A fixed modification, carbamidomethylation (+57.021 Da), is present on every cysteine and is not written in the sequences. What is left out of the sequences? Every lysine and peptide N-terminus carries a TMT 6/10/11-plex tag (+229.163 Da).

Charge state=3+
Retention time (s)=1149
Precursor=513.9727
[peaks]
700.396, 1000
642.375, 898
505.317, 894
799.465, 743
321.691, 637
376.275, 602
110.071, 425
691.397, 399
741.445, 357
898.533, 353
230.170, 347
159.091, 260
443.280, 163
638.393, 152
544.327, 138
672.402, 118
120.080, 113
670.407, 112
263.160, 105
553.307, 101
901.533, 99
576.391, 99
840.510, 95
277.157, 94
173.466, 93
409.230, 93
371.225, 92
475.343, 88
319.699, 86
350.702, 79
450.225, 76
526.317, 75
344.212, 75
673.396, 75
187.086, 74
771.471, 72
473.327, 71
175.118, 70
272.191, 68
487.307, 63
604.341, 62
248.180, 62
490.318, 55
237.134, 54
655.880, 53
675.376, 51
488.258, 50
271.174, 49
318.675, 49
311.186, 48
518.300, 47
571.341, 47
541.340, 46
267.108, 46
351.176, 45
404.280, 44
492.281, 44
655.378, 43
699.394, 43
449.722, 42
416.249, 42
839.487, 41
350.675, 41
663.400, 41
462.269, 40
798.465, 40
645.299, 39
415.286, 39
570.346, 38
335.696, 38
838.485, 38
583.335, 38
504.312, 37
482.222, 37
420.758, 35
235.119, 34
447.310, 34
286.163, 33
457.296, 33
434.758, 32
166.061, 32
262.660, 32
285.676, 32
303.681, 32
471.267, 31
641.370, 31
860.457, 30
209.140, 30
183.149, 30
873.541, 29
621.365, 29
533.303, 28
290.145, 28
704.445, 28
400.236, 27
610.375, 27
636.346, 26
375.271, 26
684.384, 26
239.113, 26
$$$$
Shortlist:
  NVAWVVHEK, near certain
Mass error: -0.8 ppm
Backbone bonds with an ion: 7 of 8
Protein match: Insecticidal crystal toxin domain-containing protein (CTHT_0001460, G0RZ25)
Protein positions: 273-281
Order not shown by the fragments: A3-W4
Peak assignments: 110.071 = Imm-H; 159.091 = Imm-W; 209.140 = int(VH-CO); 230.170 = cleaved tag; 237.134 = int(VH); 239.113 = int(HE-CO); 267.108 = int(HE); 321.691 = y3^2+; 344.212 = b1; 371.225 = y4^2+; 376.275 = y1; 415.286 = a2; 420.758 = y5^2+; 443.280 = b2; 487.307 = y2-H2O; 505.317 = y2; 518.300 = b7^2+; 642.375 = y3; 672.402 = a4; 700.396 = b4; 741.445 = y4; 771.471 = a5; 799.465 = b5; 840.510 = y5; 898.533 = b6

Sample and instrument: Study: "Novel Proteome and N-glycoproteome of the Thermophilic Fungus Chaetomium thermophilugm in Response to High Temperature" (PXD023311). Taxon: Thermochaetoides thermophila. Experimental condition: strain: CGMCC 3.17990; material: mycelium; medium: CCM medium; time: 3 days growth; temperature: 30, 50 and 55 °C mixed in one TMT set; fraction: 12. Protease for the digest: trypsin. Recorded with HCD fragmentation (instrument: Q Exactive Plus).